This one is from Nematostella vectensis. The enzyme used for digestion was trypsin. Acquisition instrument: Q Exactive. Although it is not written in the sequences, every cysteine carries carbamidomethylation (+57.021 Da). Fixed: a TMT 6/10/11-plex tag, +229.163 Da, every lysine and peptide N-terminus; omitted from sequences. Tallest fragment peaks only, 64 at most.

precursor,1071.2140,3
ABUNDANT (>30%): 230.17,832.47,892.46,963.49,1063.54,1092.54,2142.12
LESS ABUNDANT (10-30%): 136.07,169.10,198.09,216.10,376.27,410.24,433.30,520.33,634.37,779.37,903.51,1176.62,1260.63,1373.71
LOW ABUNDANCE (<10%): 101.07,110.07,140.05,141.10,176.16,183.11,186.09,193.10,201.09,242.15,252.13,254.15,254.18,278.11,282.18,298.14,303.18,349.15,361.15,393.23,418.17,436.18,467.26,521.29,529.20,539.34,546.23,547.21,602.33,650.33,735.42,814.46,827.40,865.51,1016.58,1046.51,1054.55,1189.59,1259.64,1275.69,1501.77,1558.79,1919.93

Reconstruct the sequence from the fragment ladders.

In neutral form, the 3+ precursor at m/z 1071.2140 has a mass of 3210.620 Da.

Start at 19.018 (water plus a proton) and follow the y series from the C-terminus:
y1 376.27: +357.25 = K(+229.16)
y2 433.30: +57.03 = G
y3 520.33: +87.03 = S
y4 634.37: +114.04 = N
y5 735.42: +101.05 = T
y6 832.47: +97.05 = P
y7 903.51: +71.04 = A
y8 1063.54: +160.03 = C(+57.02)
y9 1176.62: +113.08 = L/I
y10 1275.69: +99.07 = V
What is left from the last y ion to MH+: 1935.94 = residues left unassigned

Reading from the N-terminal end, the b series starts at a proton (1.007):
b1 393.23: +392.22 = Y with the terminal +229.16
b2 521.29: +128.06 = Q
b3 650.33: +129.04 = E
b4 779.37: +129.04 = E
b5 892.46: +113.09 = L/I
b6 963.49: +71.03 = A
b7 1092.54: +129.05 = E
b8 1189.59: +97.05 = P
b9 1260.63: +71.04 = A
b10 1373.71: +113.08 = L/I
b11 1501.77: +128.06 = Q
b12 1558.79: +57.02 = G

b 1558.79 plus y 1275.69 differs from the neutral mass plus two protons by 378.15 = residues left unassigned

Putting the steps together: YQEELAEPALQG(378.15 Da)VLCAPTNSGK. This is not a full sequence. Read L as L or I.

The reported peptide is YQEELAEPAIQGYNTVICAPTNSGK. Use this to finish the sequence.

YNT accounts for the 378.15 gap (calc. 378.154).
Peptide mass: 3210.627 Da (calculated).

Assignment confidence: very strong
Fragment assignments:
| m/z | ion |
|---|---|
| 832.47 | y6 |
| 1092.54 | b7 |
| 963.49 | b6 |
| 1063.54 | y8 |
| 230.17 | cleaved tag |
| 892.46 | b5 |
| 903.51 | y7 |
| 1176.62 | y9 |
| 779.37 | b4 |
| 169.10 | internal PA |
| 1260.63 | b9 |
| 433.30 | y2 |
| 520.33 | y3 |
| 376.27 | y1 |
| 1373.71 | b10 |
| 216.10 | internal NT |
| 136.07 | imm. Y |
| 410.24 | internal PAIQ |
| 634.37 | y4 |
| 198.09 | internal NT-H2O |
| 282.18 | internal PAI |
| 1558.79 | b12 |
| 1275.69 | y10 |
| 650.33 | b3 |
| 242.15 | internal IQ |
| 735.42 | y5 |
| 141.10 | internal PA-CO |
| 349.15 | internal QGY |
| 1501.77 | b11 |
| 1189.59 | b8 |
| 521.29 | b2 |
| 186.09 | internal QG |
| 393.23 | b1 |
| 201.09 | internal AE |
| 814.46 | y6-H2O |
| 1046.51 | y8-NH3 |
| 101.07 | imm. Q |
| 467.26 | internal PAIQG |
| 1919.93 | b15-NH3 |
| 436.18 | internal GYNT |
| 298.14 | internal AEP |
| 278.11 | internal YN |